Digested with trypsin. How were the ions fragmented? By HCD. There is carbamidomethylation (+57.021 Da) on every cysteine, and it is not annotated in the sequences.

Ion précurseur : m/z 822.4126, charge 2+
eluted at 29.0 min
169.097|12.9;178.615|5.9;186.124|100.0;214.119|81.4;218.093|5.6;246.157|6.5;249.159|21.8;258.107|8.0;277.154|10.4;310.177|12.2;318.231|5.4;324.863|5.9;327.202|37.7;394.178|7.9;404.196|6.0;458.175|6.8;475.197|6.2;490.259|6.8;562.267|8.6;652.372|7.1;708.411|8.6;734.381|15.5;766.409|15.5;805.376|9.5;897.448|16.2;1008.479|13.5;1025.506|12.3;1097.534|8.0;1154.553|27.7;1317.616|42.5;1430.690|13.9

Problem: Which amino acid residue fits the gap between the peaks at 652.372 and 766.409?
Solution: gap=114.037; residue=asparagine (N); residue mass=114.043

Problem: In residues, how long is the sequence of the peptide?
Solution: It contains 13 residues.

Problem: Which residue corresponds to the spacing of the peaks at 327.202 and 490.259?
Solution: A difference of 163.057 is observed; it matches tyrosine (Y), residue mass 163.063.

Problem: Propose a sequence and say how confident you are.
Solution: NVLYEQMNTQLYK (0.99)

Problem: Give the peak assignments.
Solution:
- y2, 310.177
- y5, 652.372
- y6, 766.409
- y7, 897.448
- y8, 1025.506
- y9, 1154.553
- y10, 1317.616
- y11, 1430.690
- b2, 214.119
- b3, 327.202
- b4, 490.259
- y8-NH3, 1008.479
- a2, 186.124
- internal LY-CO, 249.159
- internal EQ, 258.107
- internal LY, 277.154
- internal QMNT, 475.197

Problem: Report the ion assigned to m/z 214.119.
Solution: m/z 214.119 is due to b2, that is, the first 2 residues (NV), charge 1+.

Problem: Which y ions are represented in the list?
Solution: y2, y5, y6, y7, y8, y9, y10 and y11.